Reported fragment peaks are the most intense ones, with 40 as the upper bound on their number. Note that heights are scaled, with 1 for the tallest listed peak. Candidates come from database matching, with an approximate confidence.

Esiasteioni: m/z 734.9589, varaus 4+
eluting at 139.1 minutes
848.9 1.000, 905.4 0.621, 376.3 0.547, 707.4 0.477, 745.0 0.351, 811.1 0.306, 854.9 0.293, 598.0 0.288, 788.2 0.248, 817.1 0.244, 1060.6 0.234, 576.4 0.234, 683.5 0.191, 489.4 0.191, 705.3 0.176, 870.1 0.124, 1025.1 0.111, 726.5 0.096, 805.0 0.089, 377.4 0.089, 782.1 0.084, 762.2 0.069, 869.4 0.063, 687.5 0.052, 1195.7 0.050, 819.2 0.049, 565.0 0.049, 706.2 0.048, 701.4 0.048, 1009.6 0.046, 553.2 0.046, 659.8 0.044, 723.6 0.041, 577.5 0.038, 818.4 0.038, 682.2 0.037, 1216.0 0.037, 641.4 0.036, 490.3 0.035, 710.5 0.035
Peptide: (tmt)-IANIILINK(tmt)ANTAPAAAIESIK(tmt) - 99%
Calculated mass: 2935.8043 Da | Precursor mass error: +0.8 ppm | Source protein: Cobalamin synthesis protein P47K (PAPYR_6463, A0ABQ8UME8) | Stretches of unproven order: I1-I4, I5-A10, T12-A13, P14-A16
Peak assignments: 376.3 y1+ | 489.4 y2+ | 576.4 y3+ | 705.3 y4+ | 818.4 y5+ | 565.0 y9++ | 641.4 b4+ | 762.2 b10++ | 819.2 b11++ | 905.4 b13++ | 1025.1 b16++ | 1060.6 b17++ | 687.5 y4-H2O+ | 726.5 b9++ or a5+ | 377.4 y1+ isotope | 490.3 y2+ isotope | 577.5 y3+ isotope | 706.2 y4+ isotope

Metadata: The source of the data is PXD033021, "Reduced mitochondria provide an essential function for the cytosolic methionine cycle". Source species: Paratrimastix pyriformis. Digestion enzyme: trypsin. These are CID spectra acquired on Orbitrap Fusion. Fragment m/z values are accurate only to about 0.5.